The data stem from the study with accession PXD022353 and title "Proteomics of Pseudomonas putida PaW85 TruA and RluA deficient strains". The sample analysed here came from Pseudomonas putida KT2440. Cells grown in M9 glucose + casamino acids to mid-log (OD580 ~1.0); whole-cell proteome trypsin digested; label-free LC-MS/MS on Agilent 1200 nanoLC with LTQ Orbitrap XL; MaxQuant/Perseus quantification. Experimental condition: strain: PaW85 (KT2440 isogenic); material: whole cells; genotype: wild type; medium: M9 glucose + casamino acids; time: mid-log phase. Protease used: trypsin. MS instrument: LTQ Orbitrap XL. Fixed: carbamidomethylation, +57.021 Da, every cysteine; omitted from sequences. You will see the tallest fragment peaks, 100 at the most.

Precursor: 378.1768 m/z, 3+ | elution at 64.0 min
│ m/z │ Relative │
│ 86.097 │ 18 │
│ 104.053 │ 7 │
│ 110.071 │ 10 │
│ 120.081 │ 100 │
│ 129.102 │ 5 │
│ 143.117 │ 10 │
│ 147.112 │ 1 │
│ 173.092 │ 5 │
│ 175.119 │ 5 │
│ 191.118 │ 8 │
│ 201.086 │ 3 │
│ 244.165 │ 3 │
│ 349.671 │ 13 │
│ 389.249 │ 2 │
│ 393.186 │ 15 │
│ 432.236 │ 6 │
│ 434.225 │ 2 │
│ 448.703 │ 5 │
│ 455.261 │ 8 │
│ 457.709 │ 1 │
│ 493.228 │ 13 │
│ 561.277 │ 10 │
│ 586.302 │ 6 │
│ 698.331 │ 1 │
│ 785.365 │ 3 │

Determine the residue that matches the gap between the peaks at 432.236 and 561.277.
The spacing of 129.041 matches glutamate (E), whose residue mass is 129.043.

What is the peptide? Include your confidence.
FAESHEWAR
P(correct): 0.99

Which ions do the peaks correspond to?
110.07 -> imm H, 120.08 -> imm F, 173.09 -> AE-CO internal, 175.12 -> y1+, 191.12 -> a2+, 201.09 -> AE internal, 349.67 -> y5++, 393.19 -> y6++, 432.24 -> y3+, 448.70 -> y7-H2O++, 457.71 -> y7++, 493.23 -> y8++, 561.28 -> y4+, 698.33 -> y5+, 785.37 -> y6+